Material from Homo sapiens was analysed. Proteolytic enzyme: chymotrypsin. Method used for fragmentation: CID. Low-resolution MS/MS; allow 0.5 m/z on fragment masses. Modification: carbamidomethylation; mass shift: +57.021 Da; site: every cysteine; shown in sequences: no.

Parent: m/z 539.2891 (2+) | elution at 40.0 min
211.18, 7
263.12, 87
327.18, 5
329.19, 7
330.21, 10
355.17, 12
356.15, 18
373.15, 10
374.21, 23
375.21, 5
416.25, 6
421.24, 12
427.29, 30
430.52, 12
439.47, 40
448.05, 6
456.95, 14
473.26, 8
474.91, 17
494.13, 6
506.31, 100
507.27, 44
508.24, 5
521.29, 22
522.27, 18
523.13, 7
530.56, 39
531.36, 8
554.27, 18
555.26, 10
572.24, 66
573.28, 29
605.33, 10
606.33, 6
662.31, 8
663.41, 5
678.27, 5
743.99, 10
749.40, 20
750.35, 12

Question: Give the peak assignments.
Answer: 506.31 y4; 605.33 y5; 662.31 y6; 749.40 y7; 439.47 y8^2+; 329.19 b3; 416.25 b4; 473.26 b5; 572.24 b6; 456.95 b9^2+; 554.27 b6-H2O; 530.56 parent-H2O^2+; 507.27 y4 isotope; 573.28 b6 isotope; 750.35 y7 isotope

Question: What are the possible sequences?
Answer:
#1 SLQSGVPSRF, near certain, 99%